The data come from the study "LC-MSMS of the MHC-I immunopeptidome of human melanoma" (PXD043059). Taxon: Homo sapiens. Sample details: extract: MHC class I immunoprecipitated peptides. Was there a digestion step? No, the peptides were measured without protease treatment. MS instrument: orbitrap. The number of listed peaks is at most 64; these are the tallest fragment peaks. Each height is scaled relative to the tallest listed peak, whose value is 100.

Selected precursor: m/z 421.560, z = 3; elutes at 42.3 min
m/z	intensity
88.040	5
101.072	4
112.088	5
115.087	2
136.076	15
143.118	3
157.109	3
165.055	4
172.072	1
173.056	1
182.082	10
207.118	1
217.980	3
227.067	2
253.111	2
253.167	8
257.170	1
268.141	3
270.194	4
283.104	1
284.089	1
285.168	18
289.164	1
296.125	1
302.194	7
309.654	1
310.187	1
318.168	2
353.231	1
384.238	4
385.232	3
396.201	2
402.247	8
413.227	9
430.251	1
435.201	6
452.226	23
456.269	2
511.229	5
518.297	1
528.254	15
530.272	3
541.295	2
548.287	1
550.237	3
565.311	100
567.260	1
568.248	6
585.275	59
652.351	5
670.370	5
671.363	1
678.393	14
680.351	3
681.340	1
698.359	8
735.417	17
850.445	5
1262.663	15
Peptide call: RQQDGLLRGGY, probability 99%
Mods: none
Theoretical neutral mass: 1261.6527 Da
Bond coverage: 8 of 10
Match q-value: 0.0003
Order not fixed by the main ion series: R1-Q2
Explained peaks: {"565.311": "y5", "585.275": "b5", "452.226": "y4", "285.168": "b2", "735.417": "y7", "1262.663": "p", "528.254": "b4", "136.076": "imm Y", "678.393": "y6", "182.082": "y1", "413.227": "b3", "698.359": "b6", "568.248": "b5-17", "435.201": "y4-17", "112.088": "imm R-17", "511.229": "b4-17", "88.040": "imm D", "850.445": "y8", "270.194": "int LR", "384.238": "int LRGG", "101.072": "imm Q", "268.141": "b2-17", "385.232": "a3", "680.351": "b6-18", "541.295": "b10^2", "396.201": "b3-17", "548.287": "y5-17", "207.118": "b3^2", "681.340": "b6-17", "257.170": "a2", "296.125": "y3", "173.056": "int DG", "567.260": "b5-18"}